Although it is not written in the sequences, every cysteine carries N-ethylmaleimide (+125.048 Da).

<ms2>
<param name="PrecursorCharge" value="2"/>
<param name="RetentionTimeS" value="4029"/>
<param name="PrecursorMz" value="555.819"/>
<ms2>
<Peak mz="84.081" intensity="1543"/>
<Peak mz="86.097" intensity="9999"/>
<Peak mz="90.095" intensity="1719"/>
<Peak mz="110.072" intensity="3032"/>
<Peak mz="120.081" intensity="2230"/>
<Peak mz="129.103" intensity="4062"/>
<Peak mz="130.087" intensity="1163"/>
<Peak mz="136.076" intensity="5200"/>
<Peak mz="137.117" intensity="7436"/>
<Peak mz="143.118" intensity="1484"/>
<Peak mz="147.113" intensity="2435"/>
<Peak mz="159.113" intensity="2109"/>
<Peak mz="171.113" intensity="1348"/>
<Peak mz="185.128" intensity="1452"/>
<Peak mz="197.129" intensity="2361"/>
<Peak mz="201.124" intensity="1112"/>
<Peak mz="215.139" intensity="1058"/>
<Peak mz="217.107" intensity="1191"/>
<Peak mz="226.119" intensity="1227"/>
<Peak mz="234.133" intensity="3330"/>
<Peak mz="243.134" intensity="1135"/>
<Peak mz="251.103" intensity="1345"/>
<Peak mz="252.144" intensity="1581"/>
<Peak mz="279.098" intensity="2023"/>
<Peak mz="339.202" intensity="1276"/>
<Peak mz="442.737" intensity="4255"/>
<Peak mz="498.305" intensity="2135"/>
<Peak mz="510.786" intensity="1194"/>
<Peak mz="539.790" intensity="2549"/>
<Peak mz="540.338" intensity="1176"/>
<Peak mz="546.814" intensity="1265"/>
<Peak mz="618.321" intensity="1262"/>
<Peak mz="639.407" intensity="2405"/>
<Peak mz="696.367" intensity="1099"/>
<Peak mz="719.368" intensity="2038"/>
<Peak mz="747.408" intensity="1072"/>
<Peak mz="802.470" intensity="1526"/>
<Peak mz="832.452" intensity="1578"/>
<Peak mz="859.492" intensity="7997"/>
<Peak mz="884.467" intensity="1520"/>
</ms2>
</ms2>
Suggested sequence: DK[+8.0142]GYVELLR[+10.0083]
How sure: confident, 99%
Runners-up: none in contention
Modifications: a heavy SILAC label on K2 and a heavy SILAC label on R9; Molecular formula: C37[13C]12H81N7[15N]6O15; Intensity explained: 40%; Bond coverage: 6 of 8; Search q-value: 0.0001; From protein: Uncharacterized protein, isoform B (Dmel\CG7737, A0A0B4LET0); Order not fixed by the main ion series: E6-L8
Fragment matches: 86.097 Imm-L/I; 136.076 Imm-Y; 185.128 y1; 234.133 b2-H2O; 252.144 b2; 498.305 y8++; 540.338 y4; 546.814 p-H2O++; 639.407 y5; 802.470 y6; 859.492 y7

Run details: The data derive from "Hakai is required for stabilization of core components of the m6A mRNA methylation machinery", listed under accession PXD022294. The biological material was derived from Drosophila melanogaster. Sample details: strain: S2R+; material: cells; silac mix: Hakai knockdown (heavy) vs lacZ control knockdown (light), forward. Protein digestion was performed with trypsin. Instrument = Q Exactive Plus; fragmentation = HCD.